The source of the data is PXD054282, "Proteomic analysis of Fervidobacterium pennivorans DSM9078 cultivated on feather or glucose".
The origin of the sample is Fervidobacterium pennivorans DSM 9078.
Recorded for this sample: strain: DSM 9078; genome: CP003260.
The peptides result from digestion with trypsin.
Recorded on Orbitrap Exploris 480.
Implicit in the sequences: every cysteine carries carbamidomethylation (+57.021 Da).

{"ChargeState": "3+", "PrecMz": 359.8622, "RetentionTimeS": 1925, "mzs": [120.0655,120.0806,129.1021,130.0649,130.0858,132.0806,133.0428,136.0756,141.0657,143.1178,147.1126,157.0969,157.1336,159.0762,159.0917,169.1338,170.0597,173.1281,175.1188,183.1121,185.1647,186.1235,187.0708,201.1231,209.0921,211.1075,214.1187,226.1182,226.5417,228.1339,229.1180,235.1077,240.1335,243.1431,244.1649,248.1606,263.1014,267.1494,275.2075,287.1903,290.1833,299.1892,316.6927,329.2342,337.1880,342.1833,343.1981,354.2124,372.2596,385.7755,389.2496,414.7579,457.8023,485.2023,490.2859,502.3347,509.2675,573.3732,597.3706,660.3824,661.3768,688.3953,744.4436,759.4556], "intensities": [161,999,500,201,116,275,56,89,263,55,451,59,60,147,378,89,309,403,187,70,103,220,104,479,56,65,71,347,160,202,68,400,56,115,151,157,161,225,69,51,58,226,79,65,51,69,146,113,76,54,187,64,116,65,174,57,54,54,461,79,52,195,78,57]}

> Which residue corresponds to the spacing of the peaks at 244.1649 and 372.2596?
Observed difference: 128.0947. Matching residue: lysine (K). Residue mass: 128.0950.

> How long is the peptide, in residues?
The peptide is 9 residues long.

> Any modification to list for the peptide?
Modifications to report: none.

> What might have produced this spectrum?
ADFFPQKPK, probability 99%

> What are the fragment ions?
120.0806 is imm. F | 129.1021 is y1-18 | 597.3706 is y5 | 147.1126 is y1 | 299.1892 is y5^2 | 244.1649 is y2 | 159.0762 is a2 | 130.0858 is y1-17 | 354.2124 is int. PQK | 187.0708 is b2 | 744.4436 is y6 | 372.2596 is y3

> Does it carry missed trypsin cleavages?
No.

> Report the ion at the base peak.
m/z 120.0806 = imm. F; the immonium ion of phenylalanine.

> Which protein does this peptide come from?
Glycosyl hydrolase-like 10 domain-containing protein (Ferpe_1019, H9UC85), residues 755 to 763.

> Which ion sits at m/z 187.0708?
That's b2 at m/z 187.0708, in other words the first 2 residues (AD), charge 1+.